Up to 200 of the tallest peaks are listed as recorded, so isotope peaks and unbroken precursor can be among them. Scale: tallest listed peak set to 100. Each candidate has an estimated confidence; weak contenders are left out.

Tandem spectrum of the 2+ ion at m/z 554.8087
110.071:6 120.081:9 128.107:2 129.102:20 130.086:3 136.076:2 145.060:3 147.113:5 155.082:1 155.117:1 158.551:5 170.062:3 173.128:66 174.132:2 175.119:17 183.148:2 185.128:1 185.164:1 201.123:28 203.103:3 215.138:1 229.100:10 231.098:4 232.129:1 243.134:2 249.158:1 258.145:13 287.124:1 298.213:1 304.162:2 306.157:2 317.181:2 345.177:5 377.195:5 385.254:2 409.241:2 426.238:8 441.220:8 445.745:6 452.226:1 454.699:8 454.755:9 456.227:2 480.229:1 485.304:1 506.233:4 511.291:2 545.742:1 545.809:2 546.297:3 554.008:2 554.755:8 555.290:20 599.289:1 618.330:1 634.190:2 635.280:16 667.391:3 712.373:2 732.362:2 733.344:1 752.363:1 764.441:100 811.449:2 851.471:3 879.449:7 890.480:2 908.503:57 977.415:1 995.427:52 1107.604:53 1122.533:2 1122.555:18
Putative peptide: SLGSPLLHER
Estimated probability: 0.99
PTMs: none; Elemental formula: C48H81N15O15; Calculated monoisotopic mass: 1107.6037 Da; From protein: TRAF family member-associated NF-kappa-B activator (TANK, Q92844); Taxon: Homo sapiens; Precursor neutral mass: 1107.603 Da; Stretches of unproven order: none
Peak labels: 110.071 -> H immonium, 145.060 -> int GS, 173.128 -> a(2)+, 174.132 -> a(2)+ M+1, 175.119 -> y(1)+, 201.123 -> b(2)+, 258.145 -> b(3)+, 304.162 -> y(2)+, 317.181 -> a(4)+, 345.177 -> b(4)+, 426.238 -> y(7)++, 441.220 -> y(3)+, 445.745 -> y(8)-H2O++, 454.755 -> y(8)++, 511.291 -> y(9)++, 545.809 -> p-H2O++, 546.297 -> p-NH3++, 667.391 -> y(5)+, 764.441 -> y(6)+, 851.471 -> y(7)+, 890.480 -> y(8)-H2O+, 908.503 -> y(8)+

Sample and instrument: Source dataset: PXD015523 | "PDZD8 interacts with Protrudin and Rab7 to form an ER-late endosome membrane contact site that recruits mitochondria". Derived from Homo sapiens. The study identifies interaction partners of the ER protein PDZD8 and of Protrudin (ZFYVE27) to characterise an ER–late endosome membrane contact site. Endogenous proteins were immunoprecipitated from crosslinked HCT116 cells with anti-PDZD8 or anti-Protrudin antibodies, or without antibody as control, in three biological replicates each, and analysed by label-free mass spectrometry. The sample: strain: HCT116; material: cells; treatment: DSP crosslinking; extract: immunoprecipitation, on-bead tryptic digest. Protease used: trypsin. Spectrometer: Q Exactive Plus. Note that fragments of known charge are reported as if singly charged.